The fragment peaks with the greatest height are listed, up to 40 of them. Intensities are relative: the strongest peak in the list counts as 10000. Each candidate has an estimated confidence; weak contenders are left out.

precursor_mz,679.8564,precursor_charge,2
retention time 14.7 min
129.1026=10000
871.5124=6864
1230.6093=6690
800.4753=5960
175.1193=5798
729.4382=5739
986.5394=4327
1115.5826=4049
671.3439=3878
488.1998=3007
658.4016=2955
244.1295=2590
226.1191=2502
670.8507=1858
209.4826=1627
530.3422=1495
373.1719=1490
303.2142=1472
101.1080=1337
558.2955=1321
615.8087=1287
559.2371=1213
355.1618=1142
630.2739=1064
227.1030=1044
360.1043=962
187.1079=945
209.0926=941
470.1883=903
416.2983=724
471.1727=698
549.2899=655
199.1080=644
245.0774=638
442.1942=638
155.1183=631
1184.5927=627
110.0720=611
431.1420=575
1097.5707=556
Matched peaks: a1 101.1080; y1 175.1193; b2-H2O 226.1191; b2-NH3 227.1030; b2 244.1295; internal-DE 245.0774; y2 303.2142; b3-H2O 355.1618; internal-DED 360.1043; b3 373.1719; y3 416.2983; internal-DEDA 431.1420; b4-H2O 470.1883; b4-NH3 471.1727; b4 488.1998; y4 530.3422; y10-H2O++ 549.2899; y10++ 558.2955; b5 559.2371; y11++ 615.8087; b6 630.2739; y5 658.4016; parent-H2O++ 670.8507; parent-NH3++ 671.3439; y6 729.4382; y7 800.4753; y8 871.5124; y9 986.5394; y10-H2O 1097.5707; y10 1115.5826; b11 1184.5927; y11 1230.6093
Interpretation: KDEDAAAQNIKR 0.99
Modifications: none | Theoretical neutral mass: 1357.6950 Da | Precursor mass error: +2.4 ppm | Backbone bonds with an ion: 11 of 11 | Observed mass: 1357.698 Da | Order taken from the database: none

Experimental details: Sample organism: Macrostomum lignano. The protease here was Lys-N. These are HCD spectra acquired on Q Exactive.